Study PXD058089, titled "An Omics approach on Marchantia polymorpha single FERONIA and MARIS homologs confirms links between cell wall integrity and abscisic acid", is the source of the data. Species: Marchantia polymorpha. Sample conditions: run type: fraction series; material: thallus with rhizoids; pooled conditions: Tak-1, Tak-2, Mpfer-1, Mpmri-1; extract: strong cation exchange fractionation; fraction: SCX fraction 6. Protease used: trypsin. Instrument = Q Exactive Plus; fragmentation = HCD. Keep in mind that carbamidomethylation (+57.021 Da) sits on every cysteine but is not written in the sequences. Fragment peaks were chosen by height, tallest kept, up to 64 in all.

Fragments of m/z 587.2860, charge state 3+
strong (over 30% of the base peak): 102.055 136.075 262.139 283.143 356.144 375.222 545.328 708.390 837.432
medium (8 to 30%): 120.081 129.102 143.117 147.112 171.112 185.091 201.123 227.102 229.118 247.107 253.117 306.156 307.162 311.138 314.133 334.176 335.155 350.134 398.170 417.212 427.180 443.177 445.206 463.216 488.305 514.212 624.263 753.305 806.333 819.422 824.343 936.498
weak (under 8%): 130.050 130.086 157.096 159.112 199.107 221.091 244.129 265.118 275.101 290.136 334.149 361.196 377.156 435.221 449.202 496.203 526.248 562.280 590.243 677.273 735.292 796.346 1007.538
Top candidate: YFSPEEAVEYGIIDK (99%)
PTMs: none
Monoisotopic mass: 1758.8352 Da
Explained intensity: 84%
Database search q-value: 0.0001
Precursor neutral mass: 1758.836 Da
Stretches of unproven order: Y1-F2, P4-E5
Assignments: 102.055 -> imm(E), 120.081 -> imm(F), 129.102 -> y1-H2O, 130.086 -> y1-NH3, 136.075 -> imm(Y), 143.117 -> int(AV-CO), 147.112 -> y1, 157.096 -> int(SP-CO), 171.112 -> int(AV), 185.091 -> int(SP), 199.107 -> int(PE-CO), 201.123 -> int(VE-CO), 221.091 -> int(YG), 227.102 -> int(PE), 229.118 -> int(VE), 244.129 -> y2-H2O, 262.139 -> y2, 283.143 -> a2, 311.138 -> b2, 314.133 -> int(SPE), 334.176 -> int(YGI), 350.134 -> int(EYG), 356.144 -> int(PEE), 375.222 -> y3, 398.170 -> b3, 427.180 -> int(PEEA), 443.177 -> int(SPEE), 449.202 -> int(VEYG), 463.216 -> int(AVEY), 488.305 -> y4, 526.248 -> int(PEEAV), 545.328 -> y5, 624.263 -> b5, 708.390 -> y6, 735.292 -> b6-H2O, 753.305 -> b6, 796.346 -> a7, 806.333 -> b7-H2O, 819.422 -> y7-H2O, 824.343 -> b7, 837.432 -> y7, 936.498 -> y8, 1007.538 -> y9